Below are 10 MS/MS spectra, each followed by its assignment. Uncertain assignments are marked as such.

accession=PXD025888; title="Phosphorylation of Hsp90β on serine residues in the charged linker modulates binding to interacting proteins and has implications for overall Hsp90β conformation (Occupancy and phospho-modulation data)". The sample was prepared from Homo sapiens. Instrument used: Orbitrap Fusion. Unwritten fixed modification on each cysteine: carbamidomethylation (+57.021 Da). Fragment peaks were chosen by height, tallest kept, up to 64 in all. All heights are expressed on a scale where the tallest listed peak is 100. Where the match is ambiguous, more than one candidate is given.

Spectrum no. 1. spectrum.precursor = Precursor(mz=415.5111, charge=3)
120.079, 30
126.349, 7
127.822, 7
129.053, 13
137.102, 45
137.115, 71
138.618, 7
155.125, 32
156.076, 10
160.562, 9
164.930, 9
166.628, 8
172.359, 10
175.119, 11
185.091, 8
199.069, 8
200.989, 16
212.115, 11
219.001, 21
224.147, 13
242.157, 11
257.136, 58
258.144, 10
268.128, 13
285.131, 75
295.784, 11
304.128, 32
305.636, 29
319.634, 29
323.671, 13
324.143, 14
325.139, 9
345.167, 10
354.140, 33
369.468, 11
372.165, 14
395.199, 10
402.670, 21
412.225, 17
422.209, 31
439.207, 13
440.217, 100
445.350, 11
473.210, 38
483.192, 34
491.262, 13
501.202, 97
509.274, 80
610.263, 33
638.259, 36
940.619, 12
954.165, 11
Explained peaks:
501.20  b4+
509.27  y5-H3PO4+
285.13  b2+
137.12  y1-H2O+
257.14  a2+
473.21  a4+
638.26  b5+
483.19  b4-H2O+
610.26  a5+
354.14  internal SEH
304.13  y5++
155.13  y1+
120.08  imm. F
319.63  b5++
402.67  b7-H3PO4++
412.23  y4-H3PO4+
372.17  b3+
224.15  y2-H2O+
323.67  y6-H3PO4++
242.16  y2+
258.14  a2+ isotope
Best hit: HFSEHPS[+79.9663]TSK[+8.0142] [0.85] or HFSEHPST[+79.9663]SK[+8.0142] [0.10] or HFSEHPSTS[+79.9663]K[+8.0142] [0.05]
The site of the modification is ambiguous.
Formula: C44[13C]6H74N13[15N]2O20P
Precursor mass error: +0.0 ppm
Intensity explained: 61%
From protein: 17S U2 SnRNP complex component HTATSF1 (HTATSF1, O43719)
Residues the ladder does not order: H1-F2, P6-T8

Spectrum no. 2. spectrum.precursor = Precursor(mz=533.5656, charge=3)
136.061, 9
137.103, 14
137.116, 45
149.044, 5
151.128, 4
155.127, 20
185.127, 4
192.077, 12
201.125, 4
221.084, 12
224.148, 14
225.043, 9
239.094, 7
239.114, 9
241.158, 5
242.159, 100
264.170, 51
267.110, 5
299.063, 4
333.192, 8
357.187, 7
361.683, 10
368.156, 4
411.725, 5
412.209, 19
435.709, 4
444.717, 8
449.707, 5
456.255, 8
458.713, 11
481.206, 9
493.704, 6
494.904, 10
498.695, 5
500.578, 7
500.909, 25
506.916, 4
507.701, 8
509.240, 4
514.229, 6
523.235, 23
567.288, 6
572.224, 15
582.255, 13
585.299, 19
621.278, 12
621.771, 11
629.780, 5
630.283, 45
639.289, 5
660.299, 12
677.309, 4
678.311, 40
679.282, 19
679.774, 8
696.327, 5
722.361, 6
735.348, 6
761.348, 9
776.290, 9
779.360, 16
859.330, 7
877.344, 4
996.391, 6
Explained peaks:
242.16  y2+
264.17  b2+
137.12  y1-H2O+
630.28  b11-H3PO4++
678.31  b6-H3PO4+
500.91  precursor-H3PO4+++
523.24  b9-H3PO4++
155.13  y1+
585.30  y5+
679.28  b11++
412.21  y7++
779.36  b7-H3PO4+
572.22  b9++
224.15  y2-H2O+
458.71  b8-H3PO4++
361.68  y6++
776.29  b6+
481.21  internal HEVD
239.11  internal TH
507.70  b8++
456.26  y4+
333.19  b3-H3PO4+
679.77  b11++ isotope
357.19  y3+
859.33  b7-H2O+
567.29  y5-H2O+
722.36  y6+
996.39  b8-H2O+
498.70  b8-H2O++
267.11  internal HE
877.34  b7+
368.16  internal THE
Best hit: R[+10.0083]PS[+79.9663]TEDTHEVDSK[+8.0142] [0.85] or R[+10.0083]PST[+79.9663]EDTHEVDSK[+8.0142] [0.10]
The site of the modification is ambiguous.
Formula: C48[13C]12H98N13[15N]6O29P
Precursor mass error: +0.6 ppm
Intensity explained: 72%
From protein: Transient receptor potential cation channel subfamily M member 7 (TRPM7, Q96QT4)
Residues the ladder does not order: R1-P2, S3-D6

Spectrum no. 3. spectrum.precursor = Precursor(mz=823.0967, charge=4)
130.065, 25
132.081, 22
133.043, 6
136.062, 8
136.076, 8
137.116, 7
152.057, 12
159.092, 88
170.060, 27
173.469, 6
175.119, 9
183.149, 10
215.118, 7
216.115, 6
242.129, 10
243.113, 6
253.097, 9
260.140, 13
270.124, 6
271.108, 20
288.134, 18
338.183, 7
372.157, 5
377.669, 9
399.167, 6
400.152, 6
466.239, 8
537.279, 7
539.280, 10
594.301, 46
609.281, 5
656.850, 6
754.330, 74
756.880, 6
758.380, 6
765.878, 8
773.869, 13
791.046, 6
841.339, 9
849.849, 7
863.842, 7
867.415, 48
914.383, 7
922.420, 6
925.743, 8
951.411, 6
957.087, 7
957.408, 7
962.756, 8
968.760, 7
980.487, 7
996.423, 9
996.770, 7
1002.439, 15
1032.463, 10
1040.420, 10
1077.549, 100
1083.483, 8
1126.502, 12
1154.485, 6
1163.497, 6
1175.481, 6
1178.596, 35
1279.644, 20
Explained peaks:
1077.55  y9+
159.09  imm. W
754.33  y6+
867.42  y7+
594.30  y5+
1178.60  y10+
1279.64  y11+
288.13  b2+
260.14  a2+
1126.50  y20-H3PO4++
539.28  y9++
1032.46  y18-H3PO4++
175.12  y1+
377.67  y6++
466.24  y3+
765.88  y13++
136.08  imm. Y
537.28  y4+
980.49  y8+
338.18  y2+
399.17  b3-H2O+
922.42  y16-H3PO4++
270.12  b2-H2O+
1175.48  y20++
133.04  imm. C(cam)
756.88  y13-H2O++
Best hit: WTEGQSNHSTGYES[+79.9663]DNHTTPILCGAQYR [0.85] or WTEGQSNHS[+79.9663]TGYESDNHTTPILCGAQYR [0.05]
The site of the modification is ambiguous.
Formula: C135H198N41O52PS
Precursor mass error: +0.3 ppm
Intensity explained: 62%
From protein: Wilms tumor protein (WT1, P19544)
Residues the ladder does not order: W1-T2, E3-H8, S9-D15, N16-H17

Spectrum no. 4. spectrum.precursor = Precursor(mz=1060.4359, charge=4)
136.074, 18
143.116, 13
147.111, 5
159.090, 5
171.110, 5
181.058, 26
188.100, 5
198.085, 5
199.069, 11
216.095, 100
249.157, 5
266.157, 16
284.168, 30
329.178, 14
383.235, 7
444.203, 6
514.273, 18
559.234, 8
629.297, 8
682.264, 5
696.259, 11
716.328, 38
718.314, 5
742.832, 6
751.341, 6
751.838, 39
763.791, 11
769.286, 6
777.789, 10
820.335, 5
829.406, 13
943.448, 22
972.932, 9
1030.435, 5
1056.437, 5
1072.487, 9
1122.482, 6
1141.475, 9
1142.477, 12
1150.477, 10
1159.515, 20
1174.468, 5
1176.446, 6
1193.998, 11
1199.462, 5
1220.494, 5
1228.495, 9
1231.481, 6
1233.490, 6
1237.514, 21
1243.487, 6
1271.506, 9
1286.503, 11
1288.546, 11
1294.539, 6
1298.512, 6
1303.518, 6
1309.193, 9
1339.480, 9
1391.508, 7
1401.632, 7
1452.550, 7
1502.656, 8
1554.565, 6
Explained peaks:
216.10  b2+
716.33  y6+
284.17  y2+
943.45  y8+
1237.51  y23-H3PO4++
1159.52  y10+
136.07  imm. Y
514.27  y4+
266.16  y2-H2O+
329.18  b3+
829.41  y7+
1142.48  y10-NH3+
199.07  b2-NH3+
1288.55  y11+
1194.00  y22-H3PO4++
1286.50  y23++
696.26  b12++
777.79  b13++
1150.48  y21-H3PO4++
972.93  y17++
1072.49  y9+
559.23  b5+
629.30  y5+
1391.51  b12+
1401.63  y12+
383.24  y3+
1231.48  b11+
1554.57  b13+
444.20  b4+
769.29  b13-NH3++
1174.47  b10+
147.11  y1+
198.09  b2-H2O+
1199.46  y21++
1030.44  y18++
188.10  a2+
Best hit: SQLDDCPRDSGCYISSGNS[+79.9663]DNGKEDLESENLSDMVHK [0.60] or SQLDDCPRDSGCYISS[+79.9663]GNSDNGKEDLESENLSDMVHK [0.30] or SQLDDCPRDSGCYIS[+79.9663]SGNSDNGKEDLESENLSDMVHK [0.05]
The site of the modification is ambiguous.
From protein: SAM domain-containing protein SAMSN-1 (SAMSN1, Q9NSI8)

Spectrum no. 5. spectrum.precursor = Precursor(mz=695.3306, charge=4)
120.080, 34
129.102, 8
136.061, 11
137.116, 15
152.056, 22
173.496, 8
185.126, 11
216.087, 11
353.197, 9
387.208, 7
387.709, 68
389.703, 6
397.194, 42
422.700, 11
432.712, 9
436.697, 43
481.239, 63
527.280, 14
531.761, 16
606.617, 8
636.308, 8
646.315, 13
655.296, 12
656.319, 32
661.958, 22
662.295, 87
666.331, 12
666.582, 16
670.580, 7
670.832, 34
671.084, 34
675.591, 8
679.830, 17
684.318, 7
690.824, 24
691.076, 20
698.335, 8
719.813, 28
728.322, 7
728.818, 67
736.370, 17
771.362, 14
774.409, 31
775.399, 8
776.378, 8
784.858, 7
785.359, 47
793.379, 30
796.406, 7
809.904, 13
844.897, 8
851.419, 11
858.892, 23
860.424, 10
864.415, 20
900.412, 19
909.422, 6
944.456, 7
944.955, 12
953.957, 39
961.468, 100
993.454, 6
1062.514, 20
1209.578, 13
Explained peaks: nothing assigned
Best hit: unidentified

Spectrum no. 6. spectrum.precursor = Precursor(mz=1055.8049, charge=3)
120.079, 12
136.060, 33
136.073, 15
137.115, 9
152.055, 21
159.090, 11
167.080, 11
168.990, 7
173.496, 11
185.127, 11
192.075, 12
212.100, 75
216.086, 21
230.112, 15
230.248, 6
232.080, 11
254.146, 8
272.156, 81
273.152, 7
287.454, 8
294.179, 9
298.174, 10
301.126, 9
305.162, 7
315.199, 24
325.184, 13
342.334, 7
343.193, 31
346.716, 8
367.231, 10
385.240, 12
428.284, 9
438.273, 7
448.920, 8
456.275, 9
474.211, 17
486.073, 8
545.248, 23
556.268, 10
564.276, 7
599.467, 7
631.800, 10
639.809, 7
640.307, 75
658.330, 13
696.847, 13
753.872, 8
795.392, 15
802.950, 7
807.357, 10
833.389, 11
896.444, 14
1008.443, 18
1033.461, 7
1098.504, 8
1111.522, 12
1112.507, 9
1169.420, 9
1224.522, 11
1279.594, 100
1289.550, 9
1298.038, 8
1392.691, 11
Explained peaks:
1279.59  y12+
272.16  y2+
640.31  y12++
212.10  b3-H2O+
343.19  b4+
315.20  a4+
545.25  y5+
474.21  y4+
230.11  b3+
795.39  y7+
896.44  y8+
696.85  y13++
325.18  b4-H2O+
658.33  y6+
385.24  internal SALL
1111.52  y10+
120.08  imm. F
185.13  y1+
1392.69  y13+
159.09  imm. W
556.27  y10++
631.80  y12-NH3++
428.28  a5+
301.13  internal WN
1112.51  y10+ isotope
456.28  b5+
254.15  y2-H2O+
753.87  y14++
438.27  b5-H2O+
Best hit: ASALLFS[+79.9663]SDEEDQWNIPASQTHLASDSR[+10.0083] [0.50] or ASALLFSS[+79.9663]DEEDQWNIPASQTHLASDSR[+10.0083] [0.45]
The site of the modification is ambiguous.

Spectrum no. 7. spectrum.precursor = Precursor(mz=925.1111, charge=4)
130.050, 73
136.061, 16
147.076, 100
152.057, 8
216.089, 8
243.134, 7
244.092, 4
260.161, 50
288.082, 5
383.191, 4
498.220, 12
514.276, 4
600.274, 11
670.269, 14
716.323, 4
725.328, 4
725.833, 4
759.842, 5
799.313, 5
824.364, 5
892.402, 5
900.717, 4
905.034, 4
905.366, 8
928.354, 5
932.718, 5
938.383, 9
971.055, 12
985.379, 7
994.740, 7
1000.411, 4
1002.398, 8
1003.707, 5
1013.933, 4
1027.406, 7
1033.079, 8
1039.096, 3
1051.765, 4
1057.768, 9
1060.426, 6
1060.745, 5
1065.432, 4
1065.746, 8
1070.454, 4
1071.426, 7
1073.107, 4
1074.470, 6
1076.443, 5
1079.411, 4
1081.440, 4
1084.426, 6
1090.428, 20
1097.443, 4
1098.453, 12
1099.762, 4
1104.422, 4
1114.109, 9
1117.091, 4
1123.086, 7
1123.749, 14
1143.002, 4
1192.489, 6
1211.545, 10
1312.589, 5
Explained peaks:
147.08  y1+
130.05  y1-NH3+
260.16  y2+
670.27  b6+
498.22  b4+
1098.45  b10+
600.27  y6-H2O+
1211.55  b11+
905.37  y23+++ isotope
1065.75  b27+++
1002.40  b17++
1123.09  b29+++
985.38  b9+
243.13  y2-NH3+
1027.41  b26+++
1074.47  b19-H3PO4++
928.35  b8+
1312.59  b12+
799.31  b7+
288.08  internal DDG
1003.71  b25+++
824.36  b15-H3PO4++
759.84  b14-H3PO4++
1143.00  b20-H3PO4++
1081.44  b10-NH3+
383.19  b3+
1070.45  a10+
725.83  b13++ isotope
905.03  y23+++
244.09  internal QD
725.33  b13++
716.32  b13-H2O++
Best hit: TR[+10.0083]DDGDEEGLLTHS[+79.9663]EEELEHS[+79.9663]QDTDADDGALQ [0.90] or TR[+10.0083]DDGDEEGLLT[+79.9663]HSEEELEHS[+79.9663]QDTDADDGALQ [0.05]
The site of the modification is ambiguous.
Formula: C134[13C]6H217N37[15N]4O72P2
Precursor mass error: +0.4 ppm
Intensity explained: 66%
From protein: RNA-binding protein Raly (RALY, Q9UKM9)
Residues the ladder does not order: T1-D3, G5-D6, S14-E17, L18-D25, D28-G29

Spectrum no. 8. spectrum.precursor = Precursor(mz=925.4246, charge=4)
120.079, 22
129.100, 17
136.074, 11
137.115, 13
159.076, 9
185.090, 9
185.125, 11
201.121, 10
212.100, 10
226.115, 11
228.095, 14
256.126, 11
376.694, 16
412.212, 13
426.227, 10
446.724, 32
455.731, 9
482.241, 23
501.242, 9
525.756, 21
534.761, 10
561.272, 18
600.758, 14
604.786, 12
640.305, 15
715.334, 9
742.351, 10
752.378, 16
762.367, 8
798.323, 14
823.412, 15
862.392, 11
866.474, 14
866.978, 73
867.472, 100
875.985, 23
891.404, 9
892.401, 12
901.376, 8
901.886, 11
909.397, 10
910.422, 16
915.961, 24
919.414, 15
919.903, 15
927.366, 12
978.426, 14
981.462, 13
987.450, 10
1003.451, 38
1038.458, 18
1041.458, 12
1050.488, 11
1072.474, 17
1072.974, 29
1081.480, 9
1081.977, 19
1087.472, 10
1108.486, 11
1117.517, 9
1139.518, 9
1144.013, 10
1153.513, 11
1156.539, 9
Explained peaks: nothing assigned
Best hit: no peptide assigned

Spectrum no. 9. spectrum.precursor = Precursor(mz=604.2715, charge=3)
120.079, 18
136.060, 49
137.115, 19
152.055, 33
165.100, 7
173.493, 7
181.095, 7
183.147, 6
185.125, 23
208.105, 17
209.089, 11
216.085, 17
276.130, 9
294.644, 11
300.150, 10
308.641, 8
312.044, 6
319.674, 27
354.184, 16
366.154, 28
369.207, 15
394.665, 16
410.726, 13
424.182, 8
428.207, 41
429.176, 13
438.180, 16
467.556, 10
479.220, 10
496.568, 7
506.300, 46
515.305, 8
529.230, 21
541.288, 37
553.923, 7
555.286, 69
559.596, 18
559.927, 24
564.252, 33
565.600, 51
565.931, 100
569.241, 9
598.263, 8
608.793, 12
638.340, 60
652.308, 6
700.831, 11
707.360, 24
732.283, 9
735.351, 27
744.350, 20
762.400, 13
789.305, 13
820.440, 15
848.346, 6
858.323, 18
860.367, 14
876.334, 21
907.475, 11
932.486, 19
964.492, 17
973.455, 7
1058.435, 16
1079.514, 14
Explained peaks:
638.34  y5+
428.21  y3+
541.29  y4+
366.15  b7-H2O++
319.67  y5++
707.36  y6-H3PO4+
185.13  y1+
876.33  b9-NH3+
529.23  y14+++
744.35  y14-H3PO4++
208.11  b2-H2O+
964.49  y9-H3PO4+
438.18  b9-H2O++
394.67  b8-H2O++
354.18  y6-H3PO4++
820.44  y7-H3PO4+
1079.51  y10-H3PO4+
410.73  y7-H3PO4++
789.31  b8-NH3+
608.79  y11-H3PO4++
700.83  y13-H3PO4++
209.09  b2-NH3+
907.48  y8-H3PO4+
300.15  y2+
479.22  b5-H2O+
732.28  b7-NH3+
598.26  precursor-H2O+++
308.64  b6-H2O++
652.31  y12-H3PO4++
Best hit: QPSPSHDGSLS[+79.9663]PLQDR[+10.0083] [0.99]
Formula: C65[13C]6H114N19[15N]4O30P
Precursor mass error: +0.2 ppm
Intensity explained: 42%
From protein: Protein phosphatase 1 regulatory subunit 14A (PPP1R14A, Q96A00)
Residues the ladder does not order: Q1-P2, S3-S11

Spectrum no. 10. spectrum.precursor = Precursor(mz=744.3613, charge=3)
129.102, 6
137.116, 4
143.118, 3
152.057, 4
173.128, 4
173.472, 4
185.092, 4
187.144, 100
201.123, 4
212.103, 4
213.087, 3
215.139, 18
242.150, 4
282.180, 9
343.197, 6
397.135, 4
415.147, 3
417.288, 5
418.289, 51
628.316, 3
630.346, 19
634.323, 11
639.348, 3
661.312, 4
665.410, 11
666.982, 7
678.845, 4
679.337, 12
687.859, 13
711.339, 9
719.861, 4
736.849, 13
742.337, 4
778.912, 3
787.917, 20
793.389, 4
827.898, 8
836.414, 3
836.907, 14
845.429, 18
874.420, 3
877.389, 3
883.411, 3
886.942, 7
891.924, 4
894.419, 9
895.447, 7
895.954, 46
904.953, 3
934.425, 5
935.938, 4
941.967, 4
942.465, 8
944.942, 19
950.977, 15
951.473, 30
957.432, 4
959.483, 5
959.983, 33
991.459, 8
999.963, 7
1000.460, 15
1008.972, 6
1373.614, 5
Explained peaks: nothing assigned
Best hit: no reliable match